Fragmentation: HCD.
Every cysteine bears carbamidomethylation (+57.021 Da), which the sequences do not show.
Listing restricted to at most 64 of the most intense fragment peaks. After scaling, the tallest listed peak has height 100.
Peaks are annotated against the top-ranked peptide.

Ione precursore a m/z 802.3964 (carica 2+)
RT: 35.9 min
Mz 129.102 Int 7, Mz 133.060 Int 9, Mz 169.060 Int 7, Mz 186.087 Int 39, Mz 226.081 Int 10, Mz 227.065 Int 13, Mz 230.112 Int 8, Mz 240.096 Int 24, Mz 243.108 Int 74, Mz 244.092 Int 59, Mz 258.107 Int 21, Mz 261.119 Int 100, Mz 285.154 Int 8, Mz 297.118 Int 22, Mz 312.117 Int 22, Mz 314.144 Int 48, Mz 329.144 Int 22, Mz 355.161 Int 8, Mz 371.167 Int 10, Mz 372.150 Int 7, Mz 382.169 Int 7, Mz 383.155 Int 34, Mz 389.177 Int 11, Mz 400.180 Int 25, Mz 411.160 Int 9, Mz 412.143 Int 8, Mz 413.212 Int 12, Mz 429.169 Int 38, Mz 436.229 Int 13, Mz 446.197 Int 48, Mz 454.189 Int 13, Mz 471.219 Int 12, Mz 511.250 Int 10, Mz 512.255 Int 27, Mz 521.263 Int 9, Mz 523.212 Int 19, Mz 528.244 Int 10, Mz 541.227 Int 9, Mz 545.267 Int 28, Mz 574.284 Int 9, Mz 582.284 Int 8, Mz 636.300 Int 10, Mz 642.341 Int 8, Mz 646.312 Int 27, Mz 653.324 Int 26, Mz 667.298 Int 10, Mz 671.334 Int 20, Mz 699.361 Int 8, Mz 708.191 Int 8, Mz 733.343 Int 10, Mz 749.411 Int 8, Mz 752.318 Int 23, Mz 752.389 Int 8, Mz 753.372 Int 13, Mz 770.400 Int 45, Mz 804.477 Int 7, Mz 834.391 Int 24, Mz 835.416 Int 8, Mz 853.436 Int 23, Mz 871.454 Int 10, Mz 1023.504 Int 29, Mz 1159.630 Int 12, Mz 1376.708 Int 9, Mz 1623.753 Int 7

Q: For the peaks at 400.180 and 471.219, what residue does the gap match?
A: The match is alanine (A): gap 71.039, residue mass 71.037.

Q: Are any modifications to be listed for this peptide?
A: No modifications to list.

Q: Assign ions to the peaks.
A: 133.060 -> y_1, 261.119 -> y_2, 389.177 -> y_3, 446.197 -> y_4, 545.267 -> y_5, 646.312 -> y_6, 733.343 -> y_7, 834.391 -> y_8, 258.107 -> b_2, 329.144 -> b_3, 400.180 -> b_4, 471.219 -> b_5, 671.334 -> b_7, 770.400 -> b_8, 871.454 -> b_9, 243.108 -> y_2-H2O, 244.092 -> y_2-NH3, 371.167 -> y_3-H2O, 372.150 -> y_3-NH3, 429.169 -> y_4-NH3, 528.244 -> y_5-NH3, 240.096 -> b_2-H2O, 312.117 -> b_3-NH3, 382.169 -> b_4-H2O, 383.155 -> b_4-NH3, 454.189 -> b_5-NH3, 541.227 -> b_6-NH3, 653.324 -> b_7-H2O, 752.389 -> b_8-H2O, 753.372 -> b_8-NH3, 853.436 -> b_9-H2O, 230.112 -> a_2, 186.087 -> int GQ, 285.154 -> int VGQ, 314.144 -> int GQQ, 413.212 -> int VGQQ

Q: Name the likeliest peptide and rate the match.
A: {"QEAAASLVTSTVGQQN": "99%"}

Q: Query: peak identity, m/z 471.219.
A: The peak at m/z 471.219 is b_5: the first 5 residues (QEAAA), charge 1+.

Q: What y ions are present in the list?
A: y1, y2, y3, y4, y5, y6, y7 and y8.

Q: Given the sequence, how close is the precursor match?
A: -4.2 ppm, based on a calculated m/z of 802.3997.

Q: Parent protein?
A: Host cell factor 1 (HCFC1, P51610), residues 1053 to 1068.